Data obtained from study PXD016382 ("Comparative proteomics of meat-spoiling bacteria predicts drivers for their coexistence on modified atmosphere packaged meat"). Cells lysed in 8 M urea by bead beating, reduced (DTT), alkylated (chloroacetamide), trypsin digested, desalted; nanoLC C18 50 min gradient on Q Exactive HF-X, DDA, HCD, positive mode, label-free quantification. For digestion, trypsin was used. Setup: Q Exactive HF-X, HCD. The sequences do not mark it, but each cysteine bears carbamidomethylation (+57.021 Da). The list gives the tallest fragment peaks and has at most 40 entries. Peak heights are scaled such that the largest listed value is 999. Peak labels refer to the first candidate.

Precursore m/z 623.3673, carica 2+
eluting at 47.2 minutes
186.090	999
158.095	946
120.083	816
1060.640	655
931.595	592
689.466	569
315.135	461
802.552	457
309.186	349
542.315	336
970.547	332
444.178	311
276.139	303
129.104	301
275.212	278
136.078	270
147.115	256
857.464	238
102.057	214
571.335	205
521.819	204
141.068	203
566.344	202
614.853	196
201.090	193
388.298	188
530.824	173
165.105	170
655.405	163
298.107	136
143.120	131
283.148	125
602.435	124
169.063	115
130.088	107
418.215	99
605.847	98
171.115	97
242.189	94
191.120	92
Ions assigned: 102.057 -> Imm-E, 129.104 -> y1-18, 130.088 -> y1-17, 147.115 -> y1, 158.095 -> a2, 169.063 -> b2-17, 186.090 -> b2, 201.090 -> int(AE), 242.189 -> int(IK), 275.212 -> y2, 298.107 -> b3-17, 315.135 -> b3, 388.298 -> y3, 444.178 -> b4, 521.819 -> y9-18^2, 530.824 -> y9^2, 566.344 -> y10^2, 602.435 -> y5, 614.853 -> precursor-17^2, 689.466 -> y6, 802.552 -> y7, 931.595 -> y8, 1060.640 -> y9
Putative IDs:
1. NAEEISTIIKK 0.99
Modifications: none | Molecular formula: C54H96N14O19 | Matched intensity: 66% | From protein: ATP synthase subunit alpha (atpA, A0A1D2K0N9) | Precursor neutral mass: 1244.720 Da